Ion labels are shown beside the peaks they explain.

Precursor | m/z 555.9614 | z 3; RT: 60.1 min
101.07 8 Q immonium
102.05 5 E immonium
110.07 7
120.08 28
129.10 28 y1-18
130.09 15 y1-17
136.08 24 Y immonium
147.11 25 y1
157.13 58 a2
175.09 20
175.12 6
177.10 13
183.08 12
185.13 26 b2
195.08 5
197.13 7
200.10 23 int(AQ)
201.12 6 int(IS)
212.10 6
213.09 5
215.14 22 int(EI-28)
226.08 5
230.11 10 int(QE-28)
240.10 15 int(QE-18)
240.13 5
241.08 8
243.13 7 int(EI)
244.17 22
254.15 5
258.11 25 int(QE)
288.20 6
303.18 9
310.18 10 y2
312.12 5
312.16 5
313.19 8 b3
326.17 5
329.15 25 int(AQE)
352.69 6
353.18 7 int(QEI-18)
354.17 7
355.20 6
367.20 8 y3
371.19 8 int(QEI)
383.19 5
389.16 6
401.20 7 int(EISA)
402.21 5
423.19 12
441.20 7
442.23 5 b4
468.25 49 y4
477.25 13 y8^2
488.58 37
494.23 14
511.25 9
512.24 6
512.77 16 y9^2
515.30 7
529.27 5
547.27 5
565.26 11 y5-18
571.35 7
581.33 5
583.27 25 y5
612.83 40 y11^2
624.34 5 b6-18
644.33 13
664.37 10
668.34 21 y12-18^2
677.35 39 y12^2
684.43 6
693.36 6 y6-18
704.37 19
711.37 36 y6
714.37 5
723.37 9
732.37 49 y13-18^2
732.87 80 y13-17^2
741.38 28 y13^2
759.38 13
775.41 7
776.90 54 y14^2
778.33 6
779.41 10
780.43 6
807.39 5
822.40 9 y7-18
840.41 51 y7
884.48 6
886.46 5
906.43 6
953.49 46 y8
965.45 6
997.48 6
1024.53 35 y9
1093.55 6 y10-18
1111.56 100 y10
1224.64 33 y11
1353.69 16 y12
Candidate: LAQEISALEKDTGYK [firm, 99%]
Mods: none
Formula: C73H120N18O26
Theoretical neutral mass: 1664.8621 Da
Explained intensity: 71%
Protein: TPM domain-containing protein (KIW84_061990, A0A9D5A330)
Residues: 126-140
Protein's organism: Pisum sativum
Measured neutral mass: 1664.862 Da
Order taken from the database: none

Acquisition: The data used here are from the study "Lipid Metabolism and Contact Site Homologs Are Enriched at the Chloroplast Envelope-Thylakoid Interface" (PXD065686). Sample from Lathyrus oleraceus. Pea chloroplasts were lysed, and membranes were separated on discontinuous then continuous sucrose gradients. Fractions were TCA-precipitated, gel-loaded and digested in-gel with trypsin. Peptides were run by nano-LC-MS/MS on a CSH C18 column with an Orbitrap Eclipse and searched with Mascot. Recorded for this sample: material: chloroplast membrane fraction; extract: sucrose gradient membrane fraction, in-gel tryptic digest. Digestion of the proteins employed trypsin. MS instrument: Orbitrap Eclipse.